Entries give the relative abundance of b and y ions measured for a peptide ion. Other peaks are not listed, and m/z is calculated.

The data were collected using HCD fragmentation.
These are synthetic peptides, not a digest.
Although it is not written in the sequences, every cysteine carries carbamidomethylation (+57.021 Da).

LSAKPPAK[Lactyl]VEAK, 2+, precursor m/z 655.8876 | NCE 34
(147.1128,6) y1
(201.1234,5) b2
(218.1499,8) y2
(272.1605,1) b3
(347.1925,2) y3
(400.2554,3) b4
(407.7371,2) y7++
(433.2607,2) b8++
(446.2609,3) y4
(456.2635,16) y8++
(497.3082,3) b5
(520.3110,3) y9++
(555.8295,1) y10++
(594.3610,1) b6
(599.3455,2) y11++
(646.3770,2) y5
(665.3981,1) b7
(717.4141,3) y6
(814.4669,17) y7
(865.5142,3) b8
(911.5197,100) y8
(964.5826,1) b9
(1039.6146,2) y9
(1093.6252,2) b10
(1110.6517,2) y10
(1197.6837,1) y11

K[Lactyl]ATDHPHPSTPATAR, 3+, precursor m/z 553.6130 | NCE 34
(175.1190,16) y1
(258.1505,7) y5++
(272.1605,16) b2
(313.1506,3) b5++
(347.2037,3) y3
(373.2082,6) b3
(400.7167,10) y8++
(418.2408,6) y4
(430.2065,6) b7++
(469.2462,7) y9++
(488.2351,3) b4
(515.2936,45) y5
(517.7725,12) y10++
(522.2489,4) b9++
(586.3020,7) y11++
(616.3413,15) y6
(625.2940,21) b5
(643.8154,3) y12++
(656.8177,3) b12++
(694.3393,24) y13++
(703.3734,20) y7
(722.3468,2) b6
(729.8578,34) y14++
(800.4261,100) y8
(859.4057,21) b7
(937.4850,12) y9
(1034.5377,28) y10

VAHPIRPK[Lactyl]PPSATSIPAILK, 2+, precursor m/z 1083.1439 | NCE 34
(147.1128,15) y1
(260.1969,35) y2
(308.1717,47) b3
(373.2809,20) y3
(444.3181,6) y4
(541.3708,100) y5
(626.8617,11) b11++
(654.4549,8) y6
(662.3802,8) b12++
(674.4097,8) b6
(712.9041,17) b13++
(756.4201,27) b14++
(812.9621,18) b15++
(861.4885,6) b16++
(897.0071,11) b17++
(953.5491,9) b18++
(971.5785,28) b8
(998.0911,6) y18++
(1194.7092,6) y12
(1323.7532,7) b12
(1511.8329,9) b14
(1624.9170,55) b15

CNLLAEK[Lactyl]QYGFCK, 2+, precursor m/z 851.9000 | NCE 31
(147.1128,100) y1
(307.1435,2) y2
(388.1649,16) b3
(501.2490,4) b4
(511.2333,28) y4
(596.7870,7) b9++
(601.7792,18) y9++
(674.2966,17) y5
(1202.5510,11) y9
(1315.6351,5) y10
(1396.6566,19) b11

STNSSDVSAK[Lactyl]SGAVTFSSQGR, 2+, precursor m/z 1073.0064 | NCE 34
(175.1190,20) y1
(189.0870,5) b2
(232.1404,16) y2
(303.1299,10) b3
(360.1990,11) y3
(390.1619,10) b4
(447.2310,16) y4
(534.2631,27) y5
(592.2209,11) b6
(681.3315,28) y6
(782.3792,63) y7
(881.4476,17) y8
(952.4847,8) y9
(1009.5061,49) y10
(1096.5382,100) y11
(1296.6543,61) y12
(1367.6914,38) y13
(1454.7234,91) y14
(1553.7919,13) y15
(1755.8508,11) y17